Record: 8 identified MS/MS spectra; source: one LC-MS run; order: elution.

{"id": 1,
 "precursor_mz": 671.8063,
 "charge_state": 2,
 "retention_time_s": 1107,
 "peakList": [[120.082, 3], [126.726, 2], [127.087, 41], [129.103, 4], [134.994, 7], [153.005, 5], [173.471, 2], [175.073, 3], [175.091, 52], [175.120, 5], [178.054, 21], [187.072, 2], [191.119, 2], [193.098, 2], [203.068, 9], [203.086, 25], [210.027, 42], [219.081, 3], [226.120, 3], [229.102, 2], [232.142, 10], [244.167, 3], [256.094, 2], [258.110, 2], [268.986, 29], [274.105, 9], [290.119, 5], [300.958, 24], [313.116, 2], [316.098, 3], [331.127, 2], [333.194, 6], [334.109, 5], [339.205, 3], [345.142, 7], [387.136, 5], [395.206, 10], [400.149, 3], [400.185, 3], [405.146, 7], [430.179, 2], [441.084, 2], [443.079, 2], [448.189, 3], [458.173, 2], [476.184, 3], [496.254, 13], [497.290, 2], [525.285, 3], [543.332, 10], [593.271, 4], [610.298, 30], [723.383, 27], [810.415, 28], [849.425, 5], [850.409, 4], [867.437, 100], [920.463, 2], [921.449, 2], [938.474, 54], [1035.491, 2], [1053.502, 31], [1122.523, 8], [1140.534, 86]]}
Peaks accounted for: y1 +R = 175.120, y2 +G = 232.142, y3 +Y = 395.206, y4 +T = 496.254, y5 +N = 610.298, y6 +L = 723.383, y7 +S = 810.415, y8 +G = 867.437, y9 +A = 938.474, y10 +D = 1053.502, y11 +S = 1140.534, b2 +AM = 203.086, b3 +S = 290.119, b4 +D = 405.146, b5 +A = 476.184, y5-NH3 = 593.271, y8-H2O = 849.425, y8-NH3 = 850.409, y9-H2O = 920.463, y9-NH3 = 921.449, y10-H2O = 1035.491, y11-H2O = 1122.523, b4-H2O = 387.136, b5-H2O = 458.173, a2 = 175.091, a5 = 448.189, int. SD-CO = 175.073, int. DA = 187.072, int. SD = 203.068, int. MS = 219.081, int. SDA-H2O = 256.094, int. SDA = 274.105, int. MSD-H2O = 316.098, int. SDAG = 331.127, int. MSD = 334.109
First choice: AMSDAGSLNTYGR - 99%

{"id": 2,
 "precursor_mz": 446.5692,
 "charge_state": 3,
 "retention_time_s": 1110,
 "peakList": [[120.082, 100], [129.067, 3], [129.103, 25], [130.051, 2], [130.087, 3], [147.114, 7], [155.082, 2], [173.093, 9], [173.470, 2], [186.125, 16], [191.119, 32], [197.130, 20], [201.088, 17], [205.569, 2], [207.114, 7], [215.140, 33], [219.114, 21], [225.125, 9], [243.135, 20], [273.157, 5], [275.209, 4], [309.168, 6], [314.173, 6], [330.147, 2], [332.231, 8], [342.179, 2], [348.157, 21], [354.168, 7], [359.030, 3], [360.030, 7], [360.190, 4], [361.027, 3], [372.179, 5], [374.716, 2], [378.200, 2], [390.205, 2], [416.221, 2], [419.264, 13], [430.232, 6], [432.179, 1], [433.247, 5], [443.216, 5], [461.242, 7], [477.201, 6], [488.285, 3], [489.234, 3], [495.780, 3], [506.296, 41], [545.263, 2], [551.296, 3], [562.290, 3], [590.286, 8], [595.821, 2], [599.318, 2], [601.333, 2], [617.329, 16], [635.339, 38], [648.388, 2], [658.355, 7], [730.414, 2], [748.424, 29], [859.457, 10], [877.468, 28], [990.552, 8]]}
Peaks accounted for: y1 +K = 147.114, y2 +K = 275.209, y3 +G = 332.231, y4 +S = 419.264, y5 +S = 506.296, y6 +E = 635.339, y7 +I = 748.424, y7 2+ = 374.716, y8 +E = 877.468, y9 +I = 990.552, y9 2+ = 495.780, y11 2+ +AE = 595.821, b2 +FA = 219.114, b3 +E = 348.157, b4 +I = 461.242, b5 +E = 590.286, y1-H2O = 129.103, y1-NH3 = 130.087, y5-H2O = 488.285, y6-H2O = 617.329, y6-H2O 2+ = 309.168, y7-H2O = 730.414, y8-H2O = 859.457, y8-H2O 2+ = 430.232, y10-H2O 2+ = 551.296, b3-H2O = 330.147, a2 = 191.119, a4 = 433.247, a5 = 562.290, int. AE-CO = 173.093, int. GK = 186.125, int. AE = 201.088, int. EI-CO = 215.140, int. EI-H2O = 225.125, int. EI = 243.135, int. SGK = 273.157, int. AEI = 314.173, int. EIE-H2O = 354.168, int. SSGK = 360.190, int. EIE = 372.179, int. AEIE = 443.216, immonium F = 120.082
First choice: FAEIEIESSGKK - 99%

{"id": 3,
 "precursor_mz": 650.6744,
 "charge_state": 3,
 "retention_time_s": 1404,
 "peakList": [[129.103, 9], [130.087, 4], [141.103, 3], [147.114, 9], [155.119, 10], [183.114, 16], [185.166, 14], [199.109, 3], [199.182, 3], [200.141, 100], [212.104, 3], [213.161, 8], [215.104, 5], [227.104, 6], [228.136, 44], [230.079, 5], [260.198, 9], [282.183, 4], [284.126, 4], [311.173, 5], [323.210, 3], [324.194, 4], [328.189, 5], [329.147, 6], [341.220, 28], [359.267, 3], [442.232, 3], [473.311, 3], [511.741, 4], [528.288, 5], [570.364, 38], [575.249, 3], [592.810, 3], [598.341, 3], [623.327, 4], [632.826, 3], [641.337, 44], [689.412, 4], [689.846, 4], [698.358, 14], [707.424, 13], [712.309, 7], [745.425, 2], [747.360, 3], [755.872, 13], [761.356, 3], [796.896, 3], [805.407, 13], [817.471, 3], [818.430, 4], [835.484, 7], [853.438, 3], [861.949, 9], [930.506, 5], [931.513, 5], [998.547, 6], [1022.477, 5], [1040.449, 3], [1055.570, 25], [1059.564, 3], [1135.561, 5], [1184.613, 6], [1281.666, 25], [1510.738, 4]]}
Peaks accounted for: y1 +K = 147.114, y2 +L = 260.198, y3 +V = 359.267, y4 +N = 473.311, y5 +P = 570.364, y6 +H = 707.424, y7 +Q = 835.484, y8 +Y = 998.547, y9 +G = 1055.570, y9 2+ = 528.288, y10 +E = 1184.613, y10 2+ = 592.810, y11 +P = 1281.666, y11 2+ = 641.337, y12 2+ +N = 698.358, y13 +D = 1510.738, y13 2+ = 755.872, y14 2+ +V = 805.407, y15 2+ +I = 861.949, b2 +NL = 228.136, b3 +I = 341.220, y1-H2O = 129.103, y1-NH3 = 130.087, y11-NH3 2+ = 632.826, y12-NH3 2+ = 689.846, y13-NH3 2+ = 747.360, y14-NH3 2+ = 796.896, y15-NH3 2+ = 853.438, b3-H2O = 323.210, b3-NH3 = 324.194, a2 = 200.141, int. IV-CO = 185.166, int. PE-CO = 199.109, int. NP = 212.104, int. IV = 213.161, int. VD = 215.104, int. PE = 227.104, int. DN = 230.079, int. PEG = 284.126, int. PNV = 311.173, int. IVD = 328.189, int. VDN = 329.147, int. IVDN = 442.232, int. PEGYQ = 575.249, int. PEGYQH = 712.309
First choice: NLIVDNPEGYQHPNVLK - 99%

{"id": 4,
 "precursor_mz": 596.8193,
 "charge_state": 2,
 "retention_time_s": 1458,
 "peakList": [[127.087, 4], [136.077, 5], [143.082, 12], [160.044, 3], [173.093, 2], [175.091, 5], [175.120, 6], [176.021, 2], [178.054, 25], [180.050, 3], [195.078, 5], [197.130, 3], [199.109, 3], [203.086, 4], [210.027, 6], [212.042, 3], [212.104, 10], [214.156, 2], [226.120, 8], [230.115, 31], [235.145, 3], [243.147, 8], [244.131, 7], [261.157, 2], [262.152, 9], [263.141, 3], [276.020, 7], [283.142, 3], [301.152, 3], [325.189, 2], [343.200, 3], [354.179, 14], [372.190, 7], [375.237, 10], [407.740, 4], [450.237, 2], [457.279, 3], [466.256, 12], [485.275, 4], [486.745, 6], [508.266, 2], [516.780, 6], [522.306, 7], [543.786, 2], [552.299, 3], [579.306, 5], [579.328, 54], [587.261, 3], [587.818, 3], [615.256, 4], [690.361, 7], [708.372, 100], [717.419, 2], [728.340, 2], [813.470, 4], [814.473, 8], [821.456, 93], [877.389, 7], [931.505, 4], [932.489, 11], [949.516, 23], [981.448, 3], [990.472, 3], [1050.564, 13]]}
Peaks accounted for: y1 +R = 175.120, y2 +S = 262.152, y3 +L = 375.237, y4 +F = 522.306, y5 +G = 579.328, y6 +E = 708.372, y7 +I = 821.456, y8 +Q = 949.516, y9 +T = 1050.564, b2 +AA = 143.082, b3 +T = 244.131, b4 +Q = 372.190, b5 +I = 485.275, y6-H2O = 690.361, y8-NH3 = 932.489, y8-H2O 2+ = 466.256, y9-H2O 2+ = 516.780, y10-H2O 2+ = 552.299, b3-H2O = 226.120, b4-H2O = 354.179, a5 = 457.279, p-H2O 2+ = 587.818, int. AT = 173.093, int. TQ-H2O = 212.104, int. TQ = 230.115, int. ATQ-H2O = 283.142, int. ATQ = 301.152, int. TQI-H2O = 325.189, int. TQI = 343.200
First choice: AATQIEGFLSR - 99%

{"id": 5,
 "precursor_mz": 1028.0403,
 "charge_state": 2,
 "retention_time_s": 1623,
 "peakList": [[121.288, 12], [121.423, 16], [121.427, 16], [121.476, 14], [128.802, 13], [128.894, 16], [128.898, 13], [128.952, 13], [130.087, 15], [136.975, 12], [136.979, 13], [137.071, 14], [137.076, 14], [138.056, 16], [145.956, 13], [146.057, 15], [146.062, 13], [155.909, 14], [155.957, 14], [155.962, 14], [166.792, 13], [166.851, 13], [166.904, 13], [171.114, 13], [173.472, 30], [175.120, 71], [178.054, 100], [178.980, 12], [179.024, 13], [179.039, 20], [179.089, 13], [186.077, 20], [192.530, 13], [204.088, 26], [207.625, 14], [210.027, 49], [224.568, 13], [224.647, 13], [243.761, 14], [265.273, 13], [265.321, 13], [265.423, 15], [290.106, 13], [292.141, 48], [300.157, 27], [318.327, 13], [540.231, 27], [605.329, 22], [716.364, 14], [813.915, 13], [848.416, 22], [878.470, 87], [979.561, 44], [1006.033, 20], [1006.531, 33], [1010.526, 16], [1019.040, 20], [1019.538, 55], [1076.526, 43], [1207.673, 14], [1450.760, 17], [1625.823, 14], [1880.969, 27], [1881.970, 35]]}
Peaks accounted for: y1 +R = 175.120, y5 = 605.329, y7 +NE = 848.416, y9 +VE = 1076.526, y15 2+ = 878.470, b2 +GL = 171.114, b3 +E = 300.157, b9 = 979.561, b11 +VE = 1207.673, b13 +NE = 1450.760, b17 = 1880.969, y6-H2O = 716.364, y14-NH3 = 1625.823, p-H2O 2+ = 1019.040, p-NH3 2+ = 1019.538, b17 isotope = 1881.970
First choice: GLELPVRVDVENETLTDR - 90%

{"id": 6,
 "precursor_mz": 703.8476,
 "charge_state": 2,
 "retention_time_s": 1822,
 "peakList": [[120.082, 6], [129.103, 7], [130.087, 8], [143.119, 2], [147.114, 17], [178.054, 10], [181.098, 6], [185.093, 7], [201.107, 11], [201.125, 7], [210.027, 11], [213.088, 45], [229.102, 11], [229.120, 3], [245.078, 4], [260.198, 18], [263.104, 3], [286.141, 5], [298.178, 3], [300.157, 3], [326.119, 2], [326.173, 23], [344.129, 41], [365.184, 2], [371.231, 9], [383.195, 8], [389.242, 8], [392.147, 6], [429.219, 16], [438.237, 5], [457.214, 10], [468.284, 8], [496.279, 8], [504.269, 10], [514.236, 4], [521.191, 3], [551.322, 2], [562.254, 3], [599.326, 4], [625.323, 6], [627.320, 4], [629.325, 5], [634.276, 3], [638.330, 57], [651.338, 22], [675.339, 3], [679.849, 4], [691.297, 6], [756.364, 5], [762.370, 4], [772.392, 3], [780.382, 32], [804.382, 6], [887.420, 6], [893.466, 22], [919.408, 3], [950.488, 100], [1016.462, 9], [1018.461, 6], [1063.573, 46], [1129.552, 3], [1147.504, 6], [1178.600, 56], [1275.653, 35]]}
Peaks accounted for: y1 +K = 147.114, y2 +I = 260.198, y3 +E = 389.242, y4 +D = 504.269, y5 +F = 651.338, y6 +E = 780.382, y7 +L = 893.466, y8 +G = 950.488, y9 +L = 1063.573, y10 +D = 1178.600, y11 +P = 1275.653, y11 2+ = 638.330, b2 +MP = 229.102, b3 +D = 344.129, b4 +L = 457.214, b5 +G = 514.236, b6 +L = 627.320, b7 +E = 756.364, b9 +FD = 1018.461, b10 +E = 1147.504, y1-H2O = 129.103, y1-NH3 = 130.087, y3-H2O = 371.231, y6-H2O = 762.370, y11-H2O 2+ = 629.325, b3-H2O = 326.119, a2 = 201.107, a4 = 429.219, a6 = 599.326, int. PD-CO = 185.093, int. DL-CO = 201.125, int. PD = 213.088, int. DL = 229.120, int. DE = 245.078, int. FD = 263.104, int. DLG = 286.141, int. GLE = 300.157, int. PDL = 326.173, int. PDLG = 383.195, int. EFD = 392.147, int. PDLGL = 496.279, int. EFDE = 521.191, int. PDLGLE = 625.323, immonium F = 120.082
First choice: MPDLGLEFDEIK - 99%

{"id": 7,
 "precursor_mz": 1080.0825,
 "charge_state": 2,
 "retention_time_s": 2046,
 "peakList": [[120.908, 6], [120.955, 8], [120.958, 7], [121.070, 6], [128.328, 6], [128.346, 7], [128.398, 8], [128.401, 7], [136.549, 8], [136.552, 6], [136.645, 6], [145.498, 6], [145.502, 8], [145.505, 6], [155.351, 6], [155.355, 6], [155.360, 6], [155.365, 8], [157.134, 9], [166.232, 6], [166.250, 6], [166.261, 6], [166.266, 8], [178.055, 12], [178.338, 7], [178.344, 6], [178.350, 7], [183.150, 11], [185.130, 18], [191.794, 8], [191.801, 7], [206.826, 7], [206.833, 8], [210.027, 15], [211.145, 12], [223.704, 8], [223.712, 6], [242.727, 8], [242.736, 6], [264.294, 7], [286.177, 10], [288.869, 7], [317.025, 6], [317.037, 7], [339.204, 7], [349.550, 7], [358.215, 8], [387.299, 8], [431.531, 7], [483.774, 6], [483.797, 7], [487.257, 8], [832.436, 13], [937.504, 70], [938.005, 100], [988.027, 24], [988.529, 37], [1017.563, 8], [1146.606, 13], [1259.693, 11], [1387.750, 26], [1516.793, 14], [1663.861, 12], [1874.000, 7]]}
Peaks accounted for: y8 = 1017.563, y9 +E = 1146.606, y10 +L = 1259.693, y12 +GA = 1387.750, y13 +E = 1516.793, y14 +F = 1663.861, y14 2+ = 832.436, y16 +PI = 1874.000, y16 2+ = 937.504, y17 2+ +T = 988.027, b2 +AI = 185.130, b3 +T = 286.177, a2 = 157.134, int. PIF = 358.215, int. PIFE = 487.257, y16 2+ isotope = 938.005, y17 2+ isotope = 988.529
First choice: AITPIFEGALEEEIRETLK - 90%

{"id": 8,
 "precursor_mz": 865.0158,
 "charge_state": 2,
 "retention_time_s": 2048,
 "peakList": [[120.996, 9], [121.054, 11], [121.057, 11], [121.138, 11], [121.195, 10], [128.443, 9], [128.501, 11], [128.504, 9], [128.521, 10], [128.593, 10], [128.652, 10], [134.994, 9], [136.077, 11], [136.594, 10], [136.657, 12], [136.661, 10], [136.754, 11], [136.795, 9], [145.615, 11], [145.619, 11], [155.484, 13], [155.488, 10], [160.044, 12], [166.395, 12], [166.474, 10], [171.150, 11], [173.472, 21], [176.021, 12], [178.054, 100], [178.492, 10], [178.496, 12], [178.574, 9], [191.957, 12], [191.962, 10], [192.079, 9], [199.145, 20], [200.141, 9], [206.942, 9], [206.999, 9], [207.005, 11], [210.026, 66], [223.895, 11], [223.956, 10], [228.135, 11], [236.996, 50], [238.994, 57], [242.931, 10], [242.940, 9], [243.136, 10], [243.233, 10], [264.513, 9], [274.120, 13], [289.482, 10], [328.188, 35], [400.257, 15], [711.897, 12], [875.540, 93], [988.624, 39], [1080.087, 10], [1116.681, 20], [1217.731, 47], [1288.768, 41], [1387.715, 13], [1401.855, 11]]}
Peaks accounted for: y7 = 875.540, y8 +L = 988.624, y9 +Q = 1116.681, y10 +T = 1217.731, y11 +A = 1288.768, y12 +I = 1401.855, b2 +VV = 199.145, b3 +E = 328.188, a2 = 171.150, immonium Y = 136.077
First choice: VVEIATQLPITYLIR - 99%

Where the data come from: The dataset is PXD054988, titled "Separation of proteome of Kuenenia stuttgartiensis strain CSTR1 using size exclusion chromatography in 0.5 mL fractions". Species sampled: Candidatus Kuenenia stuttgartensis. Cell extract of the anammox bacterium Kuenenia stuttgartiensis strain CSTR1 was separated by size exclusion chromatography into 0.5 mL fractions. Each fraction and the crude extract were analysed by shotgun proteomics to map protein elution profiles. Experimental condition: run type: fraction series; strain: CSTR1; material: cell extract; extract: size exclusion fraction F3 (0.5 mL); fraction: F3. Digested with trypsin. Fragment spectra were generated by HCD and measured on Orbitrap Fusion.